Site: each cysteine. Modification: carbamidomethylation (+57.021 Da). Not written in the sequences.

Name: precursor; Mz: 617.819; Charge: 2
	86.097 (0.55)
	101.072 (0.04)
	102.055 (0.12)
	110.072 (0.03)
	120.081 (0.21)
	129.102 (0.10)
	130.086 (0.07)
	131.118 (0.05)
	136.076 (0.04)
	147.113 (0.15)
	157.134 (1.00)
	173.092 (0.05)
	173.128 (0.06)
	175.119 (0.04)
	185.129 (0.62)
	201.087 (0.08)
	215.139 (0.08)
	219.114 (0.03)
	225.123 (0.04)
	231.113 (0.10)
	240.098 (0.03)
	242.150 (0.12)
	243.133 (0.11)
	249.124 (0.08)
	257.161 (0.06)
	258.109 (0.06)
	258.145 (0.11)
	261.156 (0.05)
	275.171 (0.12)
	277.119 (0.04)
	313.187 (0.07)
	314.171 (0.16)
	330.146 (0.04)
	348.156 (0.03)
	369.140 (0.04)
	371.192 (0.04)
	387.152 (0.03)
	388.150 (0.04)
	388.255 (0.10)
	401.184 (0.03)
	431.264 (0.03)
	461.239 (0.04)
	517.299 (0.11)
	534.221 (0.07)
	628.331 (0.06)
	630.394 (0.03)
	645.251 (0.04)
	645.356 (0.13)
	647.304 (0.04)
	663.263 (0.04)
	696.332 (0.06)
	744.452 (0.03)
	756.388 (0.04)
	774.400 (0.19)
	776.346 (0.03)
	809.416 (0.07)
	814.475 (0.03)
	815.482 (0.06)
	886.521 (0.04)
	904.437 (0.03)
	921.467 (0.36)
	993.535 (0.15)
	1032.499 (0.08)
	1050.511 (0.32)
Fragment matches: 86.097 [Imm-L/I] | 101.072 [Imm-Q] | 102.055 [Imm-E] | 120.081 [Imm-F] | 129.102 [y1-H2O] | 130.086 [y1-NH3] | 147.113 [y1] | 157.134 [a2] | 185.129 [b2] | 215.139 [internal LE-CO] | 225.123 [internal LE-H2O] | 240.098 [internal EQ-H2O] | 242.150 [internal IQ] | 243.133 [internal LE] | 249.124 [internal EF-CO] | 257.161 [y2-H2O] | 258.109 [internal EQ] | 258.145 [y2-NH3] | 275.171 [y2] | 277.119 [internal EF] | 314.171 [b3] | 369.140 [internal EQE-H2O] | 371.192 [internal QEI] | 387.152 [internal EQE] | 388.255 [y3] | 461.239 [b4] | 517.299 [y4] | 534.221 [internal EFEQ] | 628.331 [y5-NH3] | 645.356 [y5] | 756.388 [y6-H2O] | 774.400 [y6] | 904.437 [y7-NH3] | 921.467 [y7] | 1032.499 [y8-H2O] | 1050.511 [y8]
Rank 1: ALEFEQEIQK
Estimated probability: 99%
Runners-up: none close
Chemical formula: C55H87N13O19; Explained intensity: 80%; Bond coverage: 8 of 9; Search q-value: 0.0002; Neutral mass: 1233.623 Da

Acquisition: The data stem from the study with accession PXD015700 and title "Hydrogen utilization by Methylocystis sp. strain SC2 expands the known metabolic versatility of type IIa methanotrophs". Organism(s): Methylocystis hydrogenophila. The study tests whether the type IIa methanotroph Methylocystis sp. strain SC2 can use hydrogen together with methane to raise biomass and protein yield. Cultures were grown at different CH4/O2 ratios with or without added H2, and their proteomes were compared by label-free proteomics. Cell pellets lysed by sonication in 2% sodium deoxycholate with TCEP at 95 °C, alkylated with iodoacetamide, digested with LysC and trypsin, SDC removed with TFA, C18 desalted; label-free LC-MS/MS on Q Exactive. Sample details: strain: SC2; material: cells. Enzyme used for proteolysis: trypsin. Spectra were acquired on Q Exactive.